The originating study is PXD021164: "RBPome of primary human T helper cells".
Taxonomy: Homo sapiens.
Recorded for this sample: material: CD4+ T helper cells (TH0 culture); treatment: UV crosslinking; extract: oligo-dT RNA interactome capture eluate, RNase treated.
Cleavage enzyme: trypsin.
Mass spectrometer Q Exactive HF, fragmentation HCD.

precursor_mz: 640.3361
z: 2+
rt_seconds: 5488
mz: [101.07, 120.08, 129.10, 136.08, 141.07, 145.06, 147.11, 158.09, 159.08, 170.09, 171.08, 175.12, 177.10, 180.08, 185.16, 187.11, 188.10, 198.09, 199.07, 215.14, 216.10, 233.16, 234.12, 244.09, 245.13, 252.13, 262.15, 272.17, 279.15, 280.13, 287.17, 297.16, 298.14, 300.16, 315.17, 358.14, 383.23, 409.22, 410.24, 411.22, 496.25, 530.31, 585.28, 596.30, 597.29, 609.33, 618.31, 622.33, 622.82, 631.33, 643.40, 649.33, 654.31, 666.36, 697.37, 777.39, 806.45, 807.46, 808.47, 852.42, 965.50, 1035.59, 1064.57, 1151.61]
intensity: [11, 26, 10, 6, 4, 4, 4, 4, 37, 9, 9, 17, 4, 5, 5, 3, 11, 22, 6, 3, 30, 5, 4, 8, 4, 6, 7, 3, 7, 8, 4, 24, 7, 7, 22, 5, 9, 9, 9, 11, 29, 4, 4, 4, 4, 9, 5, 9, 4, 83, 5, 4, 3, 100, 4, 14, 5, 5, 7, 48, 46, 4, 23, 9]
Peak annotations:
y1: 175.12
y2: 262.15
y3: 409.22
y4: 496.25
y5: 609.33
y6: 666.36
y7: 852.42
y8: 965.50
y9: 1064.57
y10: 1151.61
b2: 216.10
b3: 315.17
y1-NH3: 158.09
y2-NH3: 245.13
y6-NH3: 649.33
b2-H2O: 198.09
b2-NH3: 199.07
b3-H2O: 297.16
b3-NH3: 298.14
b4-H2O: 410.24
b4-NH3: 411.22
b5-H2O: 596.30
b5-NH3: 597.29
b6-NH3: 654.31
a1: 101.07
a2: 188.10
a3: 287.17
precursor-H2O²⁺: 631.33
internal-SV: 187.11
internal-E(cam)G: 244.09
internal-LE(cam): 300.16
immonium F: 120.08
Call: QSVLE(cam)GLSFSR, probability 0.90
Modifications: carbamidomethylation on E5
Explained intensity: 74%
Backbone bonds with an ion: 10 of 10
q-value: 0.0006
Residues whose order the peaks leave open: none